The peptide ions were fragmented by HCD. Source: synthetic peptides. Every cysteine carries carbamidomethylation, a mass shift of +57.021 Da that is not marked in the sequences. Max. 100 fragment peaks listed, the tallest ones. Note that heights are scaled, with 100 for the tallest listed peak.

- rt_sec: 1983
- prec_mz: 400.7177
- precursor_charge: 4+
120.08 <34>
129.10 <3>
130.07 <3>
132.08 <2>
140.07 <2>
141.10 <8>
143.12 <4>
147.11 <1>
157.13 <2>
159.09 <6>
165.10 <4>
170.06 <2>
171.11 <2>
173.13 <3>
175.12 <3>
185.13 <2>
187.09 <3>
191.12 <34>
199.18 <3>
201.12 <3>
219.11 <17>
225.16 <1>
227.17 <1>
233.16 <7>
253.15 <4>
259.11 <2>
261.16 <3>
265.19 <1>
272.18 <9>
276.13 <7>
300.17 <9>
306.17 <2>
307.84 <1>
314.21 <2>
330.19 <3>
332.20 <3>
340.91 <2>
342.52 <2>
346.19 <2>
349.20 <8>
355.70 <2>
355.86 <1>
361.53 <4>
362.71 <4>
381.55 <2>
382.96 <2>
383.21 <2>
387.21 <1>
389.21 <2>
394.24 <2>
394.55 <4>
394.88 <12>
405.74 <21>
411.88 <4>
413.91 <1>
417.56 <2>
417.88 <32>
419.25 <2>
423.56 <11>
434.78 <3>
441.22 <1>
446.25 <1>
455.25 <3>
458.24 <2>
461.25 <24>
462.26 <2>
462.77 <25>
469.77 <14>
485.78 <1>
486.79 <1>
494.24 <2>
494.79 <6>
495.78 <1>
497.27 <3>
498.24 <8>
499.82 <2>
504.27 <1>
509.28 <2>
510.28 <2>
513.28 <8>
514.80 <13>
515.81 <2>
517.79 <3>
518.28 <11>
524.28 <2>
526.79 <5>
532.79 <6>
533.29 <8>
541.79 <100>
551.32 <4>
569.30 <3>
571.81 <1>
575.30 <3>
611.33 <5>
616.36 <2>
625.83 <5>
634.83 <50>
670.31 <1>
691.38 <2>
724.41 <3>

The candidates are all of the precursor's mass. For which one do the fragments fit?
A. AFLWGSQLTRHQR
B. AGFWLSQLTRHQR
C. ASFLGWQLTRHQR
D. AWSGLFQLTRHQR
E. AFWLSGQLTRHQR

Select A (AFLWGSQLTRHQR).

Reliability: 99%
Matched peaks: y1 +R at 175.12 | y5^2 at 349.20 | y6^2 +L at 405.74 | y7^2 +Q at 469.77 | y8^2 +S at 513.28 | y8^3 at 342.52 | y9^2 +G at 541.79 | y9^3 at 361.53 | y10^2 +W at 634.83 | y10^3 at 423.56 | y11^2 +L at 691.38 | y11^3 at 461.25 | y11^4 at 346.19 | y12^3 +F at 510.28 | y12^4 at 382.96 | b2 +AF at 219.11 | b3 +L at 332.20 | b5 +WG at 575.30 | y9-H2O^2 at 532.79 | y9-NH3^2 at 533.29 | y10-H2O^2 at 625.83 | b10-H2O^2 at 571.81 | a2 at 191.12 | int. FL-CO at 233.16 | int. FL at 261.16 | int. LW-CO at 272.18 | int. LW at 300.17 | Imm-F at 120.08 | Imm-W at 159.09 | y12^4+i at 383.21